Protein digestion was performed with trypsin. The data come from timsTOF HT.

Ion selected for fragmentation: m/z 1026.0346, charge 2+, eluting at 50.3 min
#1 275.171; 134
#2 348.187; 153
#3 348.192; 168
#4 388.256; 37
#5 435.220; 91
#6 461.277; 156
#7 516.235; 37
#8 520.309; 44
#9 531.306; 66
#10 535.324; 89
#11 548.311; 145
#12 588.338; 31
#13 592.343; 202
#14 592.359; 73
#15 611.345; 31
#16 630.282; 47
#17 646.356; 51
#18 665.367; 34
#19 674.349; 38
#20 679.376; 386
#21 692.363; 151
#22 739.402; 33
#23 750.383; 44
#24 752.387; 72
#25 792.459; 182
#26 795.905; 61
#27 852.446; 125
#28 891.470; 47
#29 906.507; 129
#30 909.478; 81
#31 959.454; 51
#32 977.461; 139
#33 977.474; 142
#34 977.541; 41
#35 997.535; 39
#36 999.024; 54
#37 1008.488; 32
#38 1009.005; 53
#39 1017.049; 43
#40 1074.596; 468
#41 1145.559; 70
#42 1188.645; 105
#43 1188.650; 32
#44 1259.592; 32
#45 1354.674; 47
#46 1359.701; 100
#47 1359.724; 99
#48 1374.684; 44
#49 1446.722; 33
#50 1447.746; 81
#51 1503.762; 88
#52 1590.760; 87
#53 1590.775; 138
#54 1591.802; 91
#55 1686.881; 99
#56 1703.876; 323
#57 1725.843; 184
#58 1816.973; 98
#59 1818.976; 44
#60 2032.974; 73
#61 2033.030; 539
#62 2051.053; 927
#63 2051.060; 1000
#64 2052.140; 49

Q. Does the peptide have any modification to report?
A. None to report.

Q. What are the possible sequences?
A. {"SFILSGSGNNPANLSGFIGAK": 0.99}

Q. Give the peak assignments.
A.
275.171,y3
348.192,b3
388.256,y4
461.277,b4
535.324,y5
548.311,b5
592.343,y6
674.349,b7-H2O
679.376,y7
692.363,b7
752.387,y16^2
792.459,y8
795.905,y17^2
852.446,y18^2
906.507,y9
959.454,b10-H2O
977.474,b10
977.541,y10
1074.596,y11
1145.559,b12
1188.645,y12
1259.592,b13
1354.674,b14-H2O
1359.701,y14
1446.722,y15
1503.762,y16
1590.775,y17
1703.876,y18
1816.973,y19
2051.060,prec

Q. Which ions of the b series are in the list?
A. b3, b4, b5, b7, b10, b12 and b13.

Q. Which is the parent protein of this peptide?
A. Gliding motility-associated C-terminal domain-containing protein (D1632_17905, A0A3M7L881), residues 193 to 213.